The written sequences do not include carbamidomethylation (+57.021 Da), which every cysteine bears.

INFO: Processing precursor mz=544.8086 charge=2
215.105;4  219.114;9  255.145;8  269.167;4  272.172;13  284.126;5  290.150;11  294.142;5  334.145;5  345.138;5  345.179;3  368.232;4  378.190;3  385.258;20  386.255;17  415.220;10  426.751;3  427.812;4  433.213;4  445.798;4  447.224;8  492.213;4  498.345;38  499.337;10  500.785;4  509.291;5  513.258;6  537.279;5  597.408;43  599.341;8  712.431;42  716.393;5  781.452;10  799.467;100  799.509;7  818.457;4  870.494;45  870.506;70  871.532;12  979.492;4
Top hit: AFASDVLLPR
Match confidence: very high
Molecular formula: C50H81N13O14
Bond coverage: 8 of 9
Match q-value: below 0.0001
Source protein: glutaryl-CoA dehydrogenase (ETF) (BruAb1_1091, Q57D52)
Protein positions: 31-40
Taxon: Brucella abortus
Precursor neutral mass: 1087.603 Da
Residues whose order the peaks leave open: P9-R10
Peak assignments:
799.47 y7
870.51 y8
597.41 y5
712.43 y6
498.35 y4
385.26 y3
272.17 y2
290.15 b3
415.22 internal SDVL
781.45 y7-H2O
219.11 b2
255.15 y2-NH3
509.29 y9 2+
492.21 b5
215.11 internal DV
500.79 y9-NH3 2+
368.23 y3-NH3
426.75 y8-H2O 2+

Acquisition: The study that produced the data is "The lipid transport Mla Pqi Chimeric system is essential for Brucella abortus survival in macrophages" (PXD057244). Taxonomy: Brucella abortus. Sample conditions: material: cell lysate; extract: Strep-tag affinity pull-down of MpcA (MagStrep XT beads). Cleaved with trypsin. The measurements were made on timsTOF Pro.